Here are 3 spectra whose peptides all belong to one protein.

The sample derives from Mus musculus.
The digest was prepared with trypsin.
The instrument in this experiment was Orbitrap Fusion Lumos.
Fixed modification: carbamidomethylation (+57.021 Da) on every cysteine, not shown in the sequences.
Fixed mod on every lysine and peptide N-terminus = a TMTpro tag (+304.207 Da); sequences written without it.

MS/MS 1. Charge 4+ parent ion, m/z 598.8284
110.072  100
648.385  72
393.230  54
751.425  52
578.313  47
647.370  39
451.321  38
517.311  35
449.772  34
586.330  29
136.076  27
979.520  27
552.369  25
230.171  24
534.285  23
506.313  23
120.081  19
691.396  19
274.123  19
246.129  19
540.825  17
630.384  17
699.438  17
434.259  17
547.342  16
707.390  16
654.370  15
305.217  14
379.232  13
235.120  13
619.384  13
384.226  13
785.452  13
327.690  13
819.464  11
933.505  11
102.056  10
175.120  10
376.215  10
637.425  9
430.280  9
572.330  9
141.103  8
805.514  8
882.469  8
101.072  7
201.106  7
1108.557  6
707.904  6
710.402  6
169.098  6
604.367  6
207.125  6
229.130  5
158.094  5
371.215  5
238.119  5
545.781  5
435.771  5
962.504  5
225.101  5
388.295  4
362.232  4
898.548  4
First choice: EITHLLCIEPMPHSAIAR
Chance of being right: 99%
Labelled peaks:
102.056  imm E
110.072  imm H
158.094  y1-NH3
175.120  y1
207.125  PH-CO internal
225.101  HS internal
229.130  y2-NH3
235.120  PH internal
246.129  LC-CO internal
274.123  LC internal
305.217  tag ion
327.690  y6++
376.215  y7++
384.226  b4-H2O++
393.230  b4++
430.280  y4
434.259  b1
449.772  b5++
506.313  b6++
517.311  y5
545.781  y10-H2O++
547.342  b2
586.330  b7++
630.384  b3-H2O
648.385  b3
654.370  y6
707.390  b9++
751.425  y7
785.452  b4
882.469  y8
979.520  y9
1108.557  y10

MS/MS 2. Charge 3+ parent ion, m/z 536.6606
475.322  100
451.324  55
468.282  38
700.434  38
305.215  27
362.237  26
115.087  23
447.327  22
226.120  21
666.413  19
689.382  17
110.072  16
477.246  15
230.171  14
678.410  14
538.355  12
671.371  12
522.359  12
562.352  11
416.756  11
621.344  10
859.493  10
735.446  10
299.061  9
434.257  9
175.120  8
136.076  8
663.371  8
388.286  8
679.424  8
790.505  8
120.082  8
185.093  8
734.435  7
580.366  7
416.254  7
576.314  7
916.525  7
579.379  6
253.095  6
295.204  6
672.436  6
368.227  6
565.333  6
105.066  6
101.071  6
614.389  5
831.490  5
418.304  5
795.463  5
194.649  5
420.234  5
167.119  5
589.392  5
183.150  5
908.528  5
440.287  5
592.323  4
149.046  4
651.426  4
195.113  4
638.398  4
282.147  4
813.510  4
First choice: GIPQLESQK
Chance of being right: 99%
Labelled peaks:
101.071  imm Q
305.215  tag ion
362.237  b1
416.254  y8+++
447.327  a2
451.324  y1
475.322  b2
562.352  y2-NH3
579.379  y2
666.413  y3
672.436  a4
700.434  b4
795.463  y4
813.510  b5
908.528  y5

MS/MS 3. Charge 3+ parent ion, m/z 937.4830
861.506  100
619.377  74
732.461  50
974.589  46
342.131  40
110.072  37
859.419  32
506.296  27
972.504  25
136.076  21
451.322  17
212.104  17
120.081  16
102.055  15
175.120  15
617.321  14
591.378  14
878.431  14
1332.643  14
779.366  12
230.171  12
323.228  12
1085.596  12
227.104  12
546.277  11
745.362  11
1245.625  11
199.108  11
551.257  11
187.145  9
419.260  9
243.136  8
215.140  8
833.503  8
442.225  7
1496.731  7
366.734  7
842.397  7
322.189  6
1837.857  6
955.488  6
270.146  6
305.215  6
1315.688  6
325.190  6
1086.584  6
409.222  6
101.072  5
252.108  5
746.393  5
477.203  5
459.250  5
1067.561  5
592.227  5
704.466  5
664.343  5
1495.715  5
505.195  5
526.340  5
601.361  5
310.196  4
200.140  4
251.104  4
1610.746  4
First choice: NSLIELPEDYSCLLNQASHFR
Chance of being right: 99%
Labelled peaks:
101.072  imm Q
102.055  imm E
110.072  imm H
120.081  imm F
136.076  imm Y
175.120  y1
199.108  PE-CO internal
215.140  IE-CO internal
227.104  PE internal
243.136  IE internal
251.104  YS internal
305.215  tag ion
322.189  y2
342.131  PED internal
419.260  b1
442.225  y3-NH3
459.250  y3
505.195  PEDY internal
506.296  b2
546.277  y4
591.378  a3
592.227  PEDYS internal
601.361  b3-H2O
617.321  y5
619.377  b3
704.466  a4
732.461  b4
842.397  y7-NH3
859.419  y7
861.506  b5
955.488  y8-NH3
972.504  y8
974.589  b6
1085.596  y9
1245.625  y10
1332.643  y11
1495.715  y12
1496.731  y12 iso1
1610.746  y13

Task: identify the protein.
E3 ubiquitin-protein ligase UBR1 (Ubr1, O70481).